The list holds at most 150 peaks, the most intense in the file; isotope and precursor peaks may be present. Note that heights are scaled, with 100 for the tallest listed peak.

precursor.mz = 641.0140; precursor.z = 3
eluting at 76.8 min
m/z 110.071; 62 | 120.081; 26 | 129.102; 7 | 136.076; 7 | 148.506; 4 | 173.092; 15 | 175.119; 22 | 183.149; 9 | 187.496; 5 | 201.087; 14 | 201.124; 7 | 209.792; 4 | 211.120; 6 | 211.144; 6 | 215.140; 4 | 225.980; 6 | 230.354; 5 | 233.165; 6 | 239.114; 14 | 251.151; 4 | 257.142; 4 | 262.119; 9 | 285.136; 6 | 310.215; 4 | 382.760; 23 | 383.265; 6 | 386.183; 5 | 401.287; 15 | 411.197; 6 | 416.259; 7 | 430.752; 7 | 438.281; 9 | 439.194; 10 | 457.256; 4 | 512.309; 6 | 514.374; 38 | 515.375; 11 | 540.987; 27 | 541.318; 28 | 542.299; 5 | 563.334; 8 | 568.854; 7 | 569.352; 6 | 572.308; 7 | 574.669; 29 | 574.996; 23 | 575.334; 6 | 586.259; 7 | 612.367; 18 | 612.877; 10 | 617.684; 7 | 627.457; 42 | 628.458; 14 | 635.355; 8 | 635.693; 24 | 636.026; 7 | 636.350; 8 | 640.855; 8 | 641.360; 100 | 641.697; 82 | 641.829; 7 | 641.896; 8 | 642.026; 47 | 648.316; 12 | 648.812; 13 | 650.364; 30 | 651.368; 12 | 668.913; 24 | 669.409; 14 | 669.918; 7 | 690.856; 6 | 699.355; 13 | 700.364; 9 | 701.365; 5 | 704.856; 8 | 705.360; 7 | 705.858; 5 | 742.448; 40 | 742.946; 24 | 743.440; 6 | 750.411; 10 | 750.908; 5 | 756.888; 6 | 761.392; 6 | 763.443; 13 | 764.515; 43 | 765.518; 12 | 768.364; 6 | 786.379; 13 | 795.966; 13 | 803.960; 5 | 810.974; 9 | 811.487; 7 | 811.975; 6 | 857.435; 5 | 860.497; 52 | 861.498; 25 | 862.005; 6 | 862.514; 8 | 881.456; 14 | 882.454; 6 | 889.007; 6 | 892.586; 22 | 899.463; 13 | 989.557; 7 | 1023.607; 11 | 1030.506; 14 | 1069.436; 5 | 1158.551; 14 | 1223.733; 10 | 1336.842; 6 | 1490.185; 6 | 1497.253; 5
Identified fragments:
y1+ +R	175.119
y3+ +LQ	416.259
y4+ +F	563.334
y5+ +S	650.364
y6+ +L	763.443
y7+ +P	860.497
y7++	430.752
y8+ +E	989.557
b2+ +IT	215.140
imm. F	120.081
y5+ isotope	651.368
y7+ isotope	861.498
Interpretation: ITM[Oxidation]PVIFNEPLSFLQR
Chance of being right: 60%
Competing matches: ITM[Oxidation]PIVFNEPLSFLQR - 30%
The fragments do not clearly separate these candidates.
Observed mass: 1920.020 Da

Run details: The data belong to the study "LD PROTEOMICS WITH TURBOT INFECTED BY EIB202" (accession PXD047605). The sample under study is from Scophthalmus maximus. The sample: material: liver lipid droplets; time: 48 hours post-injection; treatment: PBS injection (control). Proteolysis was carried out with trypsin. Data were collected with HCD fragmentation on Q Exactive HF.